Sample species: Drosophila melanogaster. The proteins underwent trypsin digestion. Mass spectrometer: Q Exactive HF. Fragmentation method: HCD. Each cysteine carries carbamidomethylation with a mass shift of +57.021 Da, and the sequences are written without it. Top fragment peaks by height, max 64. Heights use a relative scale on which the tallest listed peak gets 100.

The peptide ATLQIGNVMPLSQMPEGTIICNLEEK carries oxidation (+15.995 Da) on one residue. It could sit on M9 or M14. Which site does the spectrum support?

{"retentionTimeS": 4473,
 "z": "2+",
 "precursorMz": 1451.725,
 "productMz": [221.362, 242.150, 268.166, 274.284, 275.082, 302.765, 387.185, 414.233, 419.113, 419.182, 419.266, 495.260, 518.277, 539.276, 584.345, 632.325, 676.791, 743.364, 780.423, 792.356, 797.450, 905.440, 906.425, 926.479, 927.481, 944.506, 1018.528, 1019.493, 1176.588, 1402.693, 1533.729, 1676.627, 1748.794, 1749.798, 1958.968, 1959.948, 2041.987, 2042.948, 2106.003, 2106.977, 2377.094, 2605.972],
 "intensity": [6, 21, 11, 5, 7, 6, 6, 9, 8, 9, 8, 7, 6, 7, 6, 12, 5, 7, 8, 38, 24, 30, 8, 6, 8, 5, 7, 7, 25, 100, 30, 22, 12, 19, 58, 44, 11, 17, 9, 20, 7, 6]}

y13 at 1533.729, y15 at 1748.794 and y17 at 1958.968 will fit M9 but will not fit M14. The peptide is ATLQIGNVM(ox)PLSQMPEGTIICNLEEK; the site is M9.

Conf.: confident
Annotated peaks: y12 (1402.69), y17 (1958.97), y6 (792.36), y13 (1533.73), y7 (905.44), y10 (1176.59), b8 (797.45), int LQ (242.15), y15 iso1 (1749.80), y5 (632.33), y15 (1748.79), y18-CH4SO (2041.99), b3-H2O (268.17), y18 (2106.00), b4 (414.23), b8-NH3 (780.42), y8 (1018.53), int CN (275.08), b9-H2O (926.48), b6 (584.35), y4 (518.28), y3-H2O (387.19)